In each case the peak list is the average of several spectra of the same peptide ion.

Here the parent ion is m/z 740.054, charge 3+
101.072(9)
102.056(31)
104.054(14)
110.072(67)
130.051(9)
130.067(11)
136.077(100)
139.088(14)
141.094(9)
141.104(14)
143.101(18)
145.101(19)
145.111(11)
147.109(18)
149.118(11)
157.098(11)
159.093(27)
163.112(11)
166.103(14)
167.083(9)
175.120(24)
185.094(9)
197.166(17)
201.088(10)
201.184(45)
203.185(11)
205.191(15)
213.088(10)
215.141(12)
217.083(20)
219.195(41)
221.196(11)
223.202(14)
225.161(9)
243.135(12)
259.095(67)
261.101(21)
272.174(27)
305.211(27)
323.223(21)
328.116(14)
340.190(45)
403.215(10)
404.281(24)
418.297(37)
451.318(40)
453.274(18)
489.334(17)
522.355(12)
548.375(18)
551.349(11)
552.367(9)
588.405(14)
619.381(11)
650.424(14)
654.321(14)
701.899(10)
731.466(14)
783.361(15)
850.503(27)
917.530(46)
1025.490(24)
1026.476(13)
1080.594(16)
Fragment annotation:
102.056 → imm. E
104.054 → imm. M
110.072 → imm. H
136.077 → imm. Y
175.120 → y1
272.174 → y2
305.211 → tag ion
403.215 → y3
418.297 → b1
489.334 → b2
654.321 → y5
731.466 → b4
783.361 → y6
917.530 → b6
1025.490 → y8
1026.476 → y8 iso1
1080.594 → b7
Putative peptide: [iTRAQ8plex]-IAELADYLELENHMPR
Posterior probability: 99%
Explained intensity: 37%
Cleavages seen: 11 of 15
From protein: HTH-type transcriptional repressor FabR (fabR, P0ACU5)
Residues: 151-166
Species: Escherichia coli

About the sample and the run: The sample comes from Escherichia coli. Fragmentation method: HCD.